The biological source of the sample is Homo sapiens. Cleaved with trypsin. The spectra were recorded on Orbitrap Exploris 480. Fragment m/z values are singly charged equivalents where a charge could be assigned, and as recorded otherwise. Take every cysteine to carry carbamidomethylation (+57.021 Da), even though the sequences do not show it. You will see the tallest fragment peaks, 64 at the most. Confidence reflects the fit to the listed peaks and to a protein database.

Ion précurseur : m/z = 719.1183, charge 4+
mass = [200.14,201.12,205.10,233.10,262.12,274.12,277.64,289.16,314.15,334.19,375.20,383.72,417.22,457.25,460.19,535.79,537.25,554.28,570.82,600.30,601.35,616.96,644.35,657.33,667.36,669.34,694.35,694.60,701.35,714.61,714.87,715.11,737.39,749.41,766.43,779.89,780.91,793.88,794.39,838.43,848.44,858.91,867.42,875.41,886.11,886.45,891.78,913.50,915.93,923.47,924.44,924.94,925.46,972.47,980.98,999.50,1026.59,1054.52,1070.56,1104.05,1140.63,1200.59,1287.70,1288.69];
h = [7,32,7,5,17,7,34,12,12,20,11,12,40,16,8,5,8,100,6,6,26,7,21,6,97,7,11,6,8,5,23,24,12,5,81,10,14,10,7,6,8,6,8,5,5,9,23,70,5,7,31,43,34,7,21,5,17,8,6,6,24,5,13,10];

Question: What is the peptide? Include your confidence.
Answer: VTMLRPKEDENSWFNLFVIHQNR
Estimated confidence: 0.99

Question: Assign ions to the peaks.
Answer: y2 (289.16); y3 (417.22); y4 (554.28); y4++ (277.64); y5 (667.36); y5++ (334.19); y6 (766.43); y6++ (383.72); y7 (913.50); y7++ (457.25); y8 (1026.59); y9 (1140.63); y9++ (570.82); y10 (1287.70); y10++ (644.35); y11++ (737.39); y12++ (780.91); y21+++ (891.78); y22+++ (925.46); y22++++ (694.35); b2 (201.12); b5 (601.35); b9 (1070.56); b9++ (535.79); b10++ (600.30); b11++ (657.33); b13++ (793.88); b14++ (867.42); b15++ (924.44); b16++ (980.98); b17++ (1054.52); b18++ (1104.05); y4-NH3 (537.25); y6-NH3 (749.41); y6-NH3++ (375.20); b3-H2O (314.15); b14-NH3++ (858.91); b15-NH3++ (915.93); b16-NH3++ (972.47); precursor-H2O++++ (714.61); precursor-NH3++++ (714.87); internal-TM-CO (205.10); internal-TM (233.10); internal-FN (262.12); internal-SW (274.12); y22++++ iso1 (694.60); precursor-NH3++++ iso1 (715.11); b15++ iso1 (924.94)